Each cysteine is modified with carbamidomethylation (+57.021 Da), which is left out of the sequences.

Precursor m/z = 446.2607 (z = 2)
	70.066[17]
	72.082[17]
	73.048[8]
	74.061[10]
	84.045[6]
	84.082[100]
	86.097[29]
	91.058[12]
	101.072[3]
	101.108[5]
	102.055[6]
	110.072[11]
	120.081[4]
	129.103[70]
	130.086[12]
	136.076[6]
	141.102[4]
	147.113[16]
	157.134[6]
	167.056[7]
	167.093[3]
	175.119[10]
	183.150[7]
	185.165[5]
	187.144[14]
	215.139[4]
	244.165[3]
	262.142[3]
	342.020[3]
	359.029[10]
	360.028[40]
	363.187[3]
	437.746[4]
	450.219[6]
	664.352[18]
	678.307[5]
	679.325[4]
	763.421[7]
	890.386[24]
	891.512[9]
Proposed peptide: KVTLSTDK
Confidence in the match: 0.99
PTMs: none
Elemental formula: C38H70N10O14
Calculated mass: 890.5073 Da
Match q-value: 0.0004
Residues whose order the peaks leave open: T3-L4
Peak annotations: imm. V at 72.082 | imm. T at 74.061 | imm. K-NH3 at 84.082 | imm. L/I at 86.097 | a1 at 101.108 | y1-H2O at 129.103 | y1-NH3 at 130.086 | y1 at 147.113 | y2 at 262.142 | y3 at 363.187 | precursor-NH3 2+ at 437.746 | y4 at 450.219 | y6 at 664.352 | y7 at 763.421 | precursor at 891.512

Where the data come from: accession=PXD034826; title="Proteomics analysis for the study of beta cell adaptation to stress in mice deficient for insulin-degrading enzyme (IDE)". Sample source (organism): Mus musculus. The study asks how deficiency of insulin-degrading enzyme (IDE) affects protein homeostasis and the unfolded protein response in pancreatic beta cells. Islets from three IDE knockout and three wild-type non-obese diabetic (NOD) mice were compared by label-free proteomics, each sample injected three times. Islets (~100 per mouse) lysed in RIPA, ethanol-precipitated, reduced/alkylated (TCEP/CAA), trypsin digested; nanoLC on 50 cm C18 column, 180 min gradient, Q Exactive Plus, top-10 data-dependent HCD, triplicate injections. Sample details: strain: NOD; material: pancreatic islets. The enzyme used for digestion was trypsin. Fragments with a clear isotope pattern were recalculated as singly charged ions.